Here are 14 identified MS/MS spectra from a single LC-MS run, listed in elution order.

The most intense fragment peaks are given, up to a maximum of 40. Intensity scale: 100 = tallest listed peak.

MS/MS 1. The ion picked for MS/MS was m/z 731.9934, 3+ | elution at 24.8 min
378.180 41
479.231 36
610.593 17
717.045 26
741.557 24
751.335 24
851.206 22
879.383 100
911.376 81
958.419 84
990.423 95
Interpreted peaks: 378.180: y3 +C[+71.0371]GK, 479.231: y4 +T, 751.335: y7 +SNA, 911.376: y17++, 990.423: y19++ +AS, 879.383: y17-CH4SO++, 958.419: y19-CH4SO++
Suggested sequence: TIASPGHGIM[+15.9949]AM[+15.9949]DESNATC[+71.0371]GK
Confidence in the match: strong, 90%

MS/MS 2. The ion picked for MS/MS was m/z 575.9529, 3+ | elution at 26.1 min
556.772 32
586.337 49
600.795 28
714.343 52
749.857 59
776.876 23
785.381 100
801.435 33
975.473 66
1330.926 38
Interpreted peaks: 586.337: y5, 801.435: y7 +NT, 975.473: y8 +C[+71.0371], 556.772: y9++ +H, 714.343: y12++ +DLS, 749.857: y13++ +A, 785.381: y14++ +A, 776.876: y14-NH3++
Suggested sequence: GVAADLSHC[+71.0371]NTPSQVR
Confidence in the match: strong, 90%

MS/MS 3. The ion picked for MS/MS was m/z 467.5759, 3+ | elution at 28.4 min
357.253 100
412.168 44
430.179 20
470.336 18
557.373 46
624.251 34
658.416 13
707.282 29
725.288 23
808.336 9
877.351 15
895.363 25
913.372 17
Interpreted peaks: 357.253: y3 +PLK, 470.336: y4 +L, 557.373: y5 +S, 658.416: y6 +T, 430.179: b3 +EYH, 412.168: b3-H2O, 624.251: b5-H2O, 725.288: b6-H2O, 913.372: b8-H2O
Suggested sequence: EYHPDTTSLPLK
Confidence in the match: strong, 90%

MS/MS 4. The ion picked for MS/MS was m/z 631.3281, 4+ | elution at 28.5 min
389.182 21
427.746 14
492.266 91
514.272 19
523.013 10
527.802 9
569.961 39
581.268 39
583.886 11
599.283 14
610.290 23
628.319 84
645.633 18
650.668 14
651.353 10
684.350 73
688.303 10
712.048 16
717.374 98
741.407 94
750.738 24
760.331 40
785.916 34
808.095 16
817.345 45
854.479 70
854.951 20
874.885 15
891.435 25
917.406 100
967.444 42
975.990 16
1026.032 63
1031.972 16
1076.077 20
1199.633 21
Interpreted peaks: 514.272: y4, 628.319: y5 +N, 741.407: y6 +I, 854.479: y7 +L, 427.746: y7++, 527.802: y9++ +SL, 785.916: y14++, 569.961: y15+++ +H, 650.668: y17+++ +IE, 1026.032: y18++ +T, 684.350: y18+++, 717.374: y19+++ +V, 891.435: b17++
Suggested sequence: TGDVVTIEHKEDGSSLLINHTTR
Confidence in the match: strong, 90%

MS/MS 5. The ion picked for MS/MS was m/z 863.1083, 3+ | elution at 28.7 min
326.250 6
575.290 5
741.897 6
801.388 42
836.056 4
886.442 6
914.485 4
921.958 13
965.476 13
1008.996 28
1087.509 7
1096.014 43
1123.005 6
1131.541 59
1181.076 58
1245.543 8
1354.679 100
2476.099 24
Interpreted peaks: 575.290: y5, 801.388: y7 +PE, 914.485: y8 +L, 1354.679: y12, 741.897: y13++ +K, 886.442: y16++ +GTM, 921.958: y17++ +A, 965.476: y18++ +S, 1008.996: y19++ +S, 1096.014: y20++ +C[+71.0371], 1131.541: y21++ +A, 1181.076: y22++ +V, 326.250: b3 +IIV, 1123.005: y21-NH3++, 1087.509: b11-H2O
Suggested sequence: IIVAC[+71.0371]SSAGTMKPTQNLPEGQQSR
Confidence in the match: strong, 90%

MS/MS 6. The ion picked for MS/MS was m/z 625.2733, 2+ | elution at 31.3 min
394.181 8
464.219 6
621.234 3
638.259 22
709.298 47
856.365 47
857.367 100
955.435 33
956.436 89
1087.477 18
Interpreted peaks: 638.259: y5, 709.298: y6 +A, 856.365: y7 +F, 955.435: y8 +V, 394.181: b3 +YMV, 621.234: y5-NH3
Suggested sequence: YMVFAC[+71.0371]SDSR
Confidence in the match: strong, 90%

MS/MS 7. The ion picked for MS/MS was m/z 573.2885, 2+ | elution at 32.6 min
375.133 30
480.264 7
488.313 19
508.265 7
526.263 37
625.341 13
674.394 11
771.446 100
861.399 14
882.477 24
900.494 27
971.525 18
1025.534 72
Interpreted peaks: 488.313: y4, 674.394: y5 +W, 771.446: y6 +P, 900.494: y7 +E, 971.525: y8 +A, 375.133: b3 +C[+71.0371]AE, 882.477: y7-H2O, 625.341: int. PWIEV
Suggested sequence: C[+71.0371]AEPWIEVK
Confidence in the match: strong, 90%

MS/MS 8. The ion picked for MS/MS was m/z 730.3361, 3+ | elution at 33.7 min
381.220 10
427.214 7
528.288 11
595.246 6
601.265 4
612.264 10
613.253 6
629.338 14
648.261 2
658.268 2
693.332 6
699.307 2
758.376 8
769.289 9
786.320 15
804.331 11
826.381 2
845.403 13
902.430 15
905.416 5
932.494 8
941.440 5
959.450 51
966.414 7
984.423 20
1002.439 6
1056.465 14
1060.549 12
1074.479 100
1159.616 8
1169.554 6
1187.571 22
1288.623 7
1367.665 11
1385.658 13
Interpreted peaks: 381.220: y3 +SFK, 528.288: y4 +F, 629.338: y5 +T, 758.376: y6 +E, 845.403: y7 +S, 902.430: y8 +G, 959.450: y9 +G, 1074.479: y10 +D, 1187.571: y11 +I, 1288.623: y12 +T, 1385.658: y13 +P, 693.332: y13++, 804.331: b8, 1002.439: b10 +PT, 941.440: y9-H2O, 1056.465: y10-H2O, 1169.554: y11-H2O, 1367.665: y13-H2O, 612.264: b7-H2O, 613.253: b7-NH3, 786.320: b8-H2O, 984.423: b10-H2O
Suggested sequence: GTGTANQC[+71.0371]PTIDGGSETFSFK
Confidence in the match: strong, 90%

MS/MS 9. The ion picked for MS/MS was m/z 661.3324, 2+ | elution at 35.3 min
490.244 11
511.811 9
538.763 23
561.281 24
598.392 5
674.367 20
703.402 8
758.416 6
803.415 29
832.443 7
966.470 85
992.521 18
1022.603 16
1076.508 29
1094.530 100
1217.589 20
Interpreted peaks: 490.244: y3 +WER, 561.281: y4 +A, 674.367: y5 +L, 803.415: y6 +E, 966.470: y7 +Y, 1094.530: y8 +Q, 1076.508: y8-H2O, 538.763: y8-H2O++
Suggested sequence: NIQYELAWER
Confidence in the match: very strong, 99%

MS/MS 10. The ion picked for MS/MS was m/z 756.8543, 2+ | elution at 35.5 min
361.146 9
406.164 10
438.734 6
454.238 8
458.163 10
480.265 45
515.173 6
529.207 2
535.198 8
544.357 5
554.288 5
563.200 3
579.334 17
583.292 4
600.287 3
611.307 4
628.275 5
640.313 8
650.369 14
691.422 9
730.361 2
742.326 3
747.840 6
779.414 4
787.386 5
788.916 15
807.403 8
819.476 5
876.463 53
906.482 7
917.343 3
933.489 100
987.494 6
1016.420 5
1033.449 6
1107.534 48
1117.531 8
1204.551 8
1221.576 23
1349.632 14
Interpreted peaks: 480.265: y3 +WFK, 579.334: y4 +V, 650.369: y5 +A, 779.414: y6 +E, 876.463: y7 +P, 438.734: y7++, 933.489: y8 +G, 1107.534: y9 +C[+71.0371], 1221.576: y10 +N, 1349.632: y12 +GA, 1033.449: b10, 1204.551: y10-NH3, 563.200: b5-NH3, 917.343: b9-NH3, 1016.420: b10-NH3, 747.840: precursor-H2O++, 583.292: int. PEAVW, 730.361: int. PEAVWF
Suggested sequence: YGANC[+71.0371]GPEAVWFK
Confidence in the match: strong, 90%

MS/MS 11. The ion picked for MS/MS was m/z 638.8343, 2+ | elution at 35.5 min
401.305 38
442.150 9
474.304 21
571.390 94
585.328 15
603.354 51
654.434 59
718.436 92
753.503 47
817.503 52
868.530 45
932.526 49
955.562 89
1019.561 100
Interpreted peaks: 571.390: y5, 718.436: y6 +M[+15.9949], 817.503: y7 +V, 932.526: y8 +D, 1019.561: y9 +S, 654.434: y6-CH4SO, 753.503: y7-CH4SO, 868.530: y8-CH4SO, 955.562: y9-CH4SO
Suggested sequence: GAESDVM[+15.9949]GLLLR
Confidence in the match: strong, 90%

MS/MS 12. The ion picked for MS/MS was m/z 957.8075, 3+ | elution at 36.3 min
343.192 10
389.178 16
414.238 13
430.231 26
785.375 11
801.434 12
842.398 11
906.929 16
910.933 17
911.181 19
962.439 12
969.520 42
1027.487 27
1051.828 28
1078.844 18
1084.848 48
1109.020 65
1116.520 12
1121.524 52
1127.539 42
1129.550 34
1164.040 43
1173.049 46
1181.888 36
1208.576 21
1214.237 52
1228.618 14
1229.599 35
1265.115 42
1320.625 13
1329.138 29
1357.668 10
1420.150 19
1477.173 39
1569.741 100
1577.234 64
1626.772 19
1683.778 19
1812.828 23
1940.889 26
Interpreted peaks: 430.231: y4, 801.434: y7 +GWK, 969.520: y9 +PA, 1027.487: y18++, 1109.020: y19++ +Y, 1173.049: y20++ +Q, 1229.599: y21++ +L, 1265.115: y22++ +A, 1329.138: y23++ +Q, 343.192: b3 +TLQ, 414.238: b4 +A, 1164.040: y20-H2O++, 1320.625: y23-NH3++
Suggested sequence: TLQALQYVQENPDEVC[+71.0371]PAGWKPGEK
Confidence in the match: strong, 90%

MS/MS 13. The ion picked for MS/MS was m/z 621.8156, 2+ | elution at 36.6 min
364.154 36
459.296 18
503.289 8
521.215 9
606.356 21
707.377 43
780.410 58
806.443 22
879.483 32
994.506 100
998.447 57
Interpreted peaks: 459.296: y4, 606.356: y5 +F, 780.410: y6 +C[+71.0371], 879.483: y7 +V, 994.506: y8 +D, 364.154: b3 +TFD
Suggested sequence: TFDVC[+71.0371]FAQLK
Confidence in the match: strong, 90%

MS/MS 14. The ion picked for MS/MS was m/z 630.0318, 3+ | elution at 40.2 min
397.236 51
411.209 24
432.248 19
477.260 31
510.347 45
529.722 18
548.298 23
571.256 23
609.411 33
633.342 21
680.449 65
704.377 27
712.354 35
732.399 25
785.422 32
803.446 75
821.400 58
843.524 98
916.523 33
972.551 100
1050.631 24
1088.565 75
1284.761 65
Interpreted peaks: 510.347: y4, 609.411: y5 +V, 680.449: y6 +A, 843.524: y7 +Y, 972.551: y8 +E, 732.399: b8, 803.446: b9 +A, 916.523: b10 +I, 785.422: b9-H2O
Suggested sequence: VKYGGVGAAIEYAVLHLK
Confidence in the match: strong, 90%

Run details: Material from Arabidopsis thaliana was analysed. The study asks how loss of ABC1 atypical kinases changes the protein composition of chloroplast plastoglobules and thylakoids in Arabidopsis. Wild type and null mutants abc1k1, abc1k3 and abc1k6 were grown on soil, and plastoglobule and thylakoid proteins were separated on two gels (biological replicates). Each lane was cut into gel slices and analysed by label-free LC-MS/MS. Sample details: strain: Col-0; time: 2.5 weeks growth; medium: soil, 16 hour photoperiod. The digestion used trypsin. Instrument for these spectra: Q Exactive.